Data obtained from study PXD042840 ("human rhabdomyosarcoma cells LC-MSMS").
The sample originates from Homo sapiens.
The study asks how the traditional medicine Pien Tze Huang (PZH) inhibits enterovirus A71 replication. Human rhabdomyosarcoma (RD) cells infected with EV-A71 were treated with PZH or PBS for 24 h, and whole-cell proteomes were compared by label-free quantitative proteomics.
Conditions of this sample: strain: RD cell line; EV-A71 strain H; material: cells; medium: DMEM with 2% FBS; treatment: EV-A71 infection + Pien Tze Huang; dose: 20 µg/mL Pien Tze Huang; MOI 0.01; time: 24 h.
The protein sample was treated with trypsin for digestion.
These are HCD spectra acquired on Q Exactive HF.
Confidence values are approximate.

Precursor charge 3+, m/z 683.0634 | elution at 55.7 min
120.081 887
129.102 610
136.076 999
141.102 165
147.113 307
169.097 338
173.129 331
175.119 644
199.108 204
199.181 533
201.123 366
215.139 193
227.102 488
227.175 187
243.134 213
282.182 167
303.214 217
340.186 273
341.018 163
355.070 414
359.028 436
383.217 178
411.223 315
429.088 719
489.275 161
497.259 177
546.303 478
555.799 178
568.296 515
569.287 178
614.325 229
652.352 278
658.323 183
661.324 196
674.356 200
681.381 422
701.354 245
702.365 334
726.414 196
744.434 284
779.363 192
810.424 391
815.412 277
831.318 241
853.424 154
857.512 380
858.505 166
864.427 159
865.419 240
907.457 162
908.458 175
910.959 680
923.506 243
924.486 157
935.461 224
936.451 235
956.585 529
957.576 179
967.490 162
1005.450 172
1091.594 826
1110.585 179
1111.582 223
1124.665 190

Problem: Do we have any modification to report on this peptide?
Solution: Negative.

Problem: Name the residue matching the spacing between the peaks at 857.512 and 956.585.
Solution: Here the gap is 99.073, a match for valine (V) with its residue mass of 99.068.

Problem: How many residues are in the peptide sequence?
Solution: It has 19 residues.

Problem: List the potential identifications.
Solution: KISSIQSIVPALEIANAHR
Certainty: 0.99

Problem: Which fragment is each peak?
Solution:
  175.12 y1+
  383.22 y3+
  497.26 y4+
  568.30 y5+
  681.38 y6+
  810.42 y7+
  923.51 y8+
  1091.59 y10+
  546.30 y10++
  744.43 b7+
  857.51 b8+
  956.59 b9+
  1124.67 b11+
  726.41 b7-H2O+
  282.18 int(PAL)
  411.22 int(PALE)